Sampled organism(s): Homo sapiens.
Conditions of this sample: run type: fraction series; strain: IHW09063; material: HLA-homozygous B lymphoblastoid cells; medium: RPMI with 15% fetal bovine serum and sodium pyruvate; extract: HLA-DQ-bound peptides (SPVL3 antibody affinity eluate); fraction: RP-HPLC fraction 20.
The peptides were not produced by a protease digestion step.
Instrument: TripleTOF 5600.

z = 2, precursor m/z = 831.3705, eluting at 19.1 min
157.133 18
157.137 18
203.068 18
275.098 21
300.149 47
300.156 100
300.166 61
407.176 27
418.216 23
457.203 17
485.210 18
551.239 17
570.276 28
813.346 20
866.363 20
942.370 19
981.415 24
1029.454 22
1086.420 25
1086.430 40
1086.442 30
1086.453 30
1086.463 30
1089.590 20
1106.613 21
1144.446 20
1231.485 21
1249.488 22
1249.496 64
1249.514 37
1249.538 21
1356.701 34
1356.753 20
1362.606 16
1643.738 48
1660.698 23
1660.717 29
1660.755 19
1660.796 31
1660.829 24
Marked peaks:
b3	300.16
y10	1086.42
y11	1249.49
y11-H2O	1231.49
y8	942.37
a2	157.13
y2-H2O	203.07
First choice: LADLYGSKDTFDDDS, probability 90%
PTMs: none
Elemental formula: C71H104N16O30
Monoisotopic mass: 1660.7104 Da
Matched intensity: 19%
Bond coverage: 4 of 14
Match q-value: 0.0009
Taxon: Homo sapiens
Measured neutral mass: 1660.726 Da